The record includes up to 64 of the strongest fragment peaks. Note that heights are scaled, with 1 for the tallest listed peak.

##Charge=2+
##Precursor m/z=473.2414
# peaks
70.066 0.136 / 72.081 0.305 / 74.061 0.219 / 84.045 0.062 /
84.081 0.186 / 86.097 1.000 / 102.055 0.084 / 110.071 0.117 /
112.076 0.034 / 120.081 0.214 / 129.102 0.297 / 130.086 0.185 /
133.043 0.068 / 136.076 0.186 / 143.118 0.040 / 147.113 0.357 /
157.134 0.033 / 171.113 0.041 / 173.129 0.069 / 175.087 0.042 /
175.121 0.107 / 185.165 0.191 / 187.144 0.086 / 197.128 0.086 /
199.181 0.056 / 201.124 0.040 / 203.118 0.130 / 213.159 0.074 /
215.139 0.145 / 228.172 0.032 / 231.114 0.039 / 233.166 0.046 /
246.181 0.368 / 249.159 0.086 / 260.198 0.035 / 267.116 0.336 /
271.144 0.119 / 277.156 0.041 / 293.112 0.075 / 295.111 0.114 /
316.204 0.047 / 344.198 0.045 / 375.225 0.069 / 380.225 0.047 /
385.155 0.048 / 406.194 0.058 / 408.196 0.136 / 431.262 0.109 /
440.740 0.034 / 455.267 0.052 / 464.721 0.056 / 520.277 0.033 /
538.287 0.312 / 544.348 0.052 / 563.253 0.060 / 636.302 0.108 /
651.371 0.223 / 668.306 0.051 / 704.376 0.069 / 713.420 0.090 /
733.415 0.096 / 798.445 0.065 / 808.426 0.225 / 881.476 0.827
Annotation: 147.113 is y(1) +K | 246.181 is y(2) +V | 375.225 is y(3) +E | 538.287 is y(4) +Y | 651.371 is y(5) +L | 798.445 is y(6) +F | 295.111 is b(2) +M[Oxidation]F | 408.196 is b(3) +L | 129.102 is y(1)-H2O | 130.086 is y(1)-NH3 | 228.172 is y(2)-H2O | 520.277 is y(4)-H2O | 231.114 is b(2)-CH4SO | 344.198 is b(3)-CH4SO | 636.302 is b(5)-CH4SO | 267.116 is a(2) | 249.159 is int LY-CO | 277.156 is int LY | 293.112 is int YE | 406.194 is int LYE | 72.081 is imm V | 84.045 is imm E-H2O | 84.081 is imm K-NH3 | 86.097 is imm L/I | 102.055 is imm E | 120.081 is imm F | 136.076 is imm Y
Plausible peptides: {"M[Oxidation]FLYEVK": "confident, 99%"}
Mods: oxidation on M1
Formula: C45H68N8O12S
Calculated mass: 944.4677 Da
Precursor error: +0.5 ppm
Intensity explained: 57%
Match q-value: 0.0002
Residues whose order the peaks leave open: none

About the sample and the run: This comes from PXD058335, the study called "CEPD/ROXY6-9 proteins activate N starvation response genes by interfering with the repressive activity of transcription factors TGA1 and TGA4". The sample was obtained from Arabidopsis thaliana. Sample details: strain: Col-0; material: root; treatment: biotin 150 µM, 1 h; extract: streptavidin pull-down of biotinylated proteins. enzyme=trypsin. Analysis was carried out on Q Exactive HF. Note that fragments of known charge are reported as if singly charged.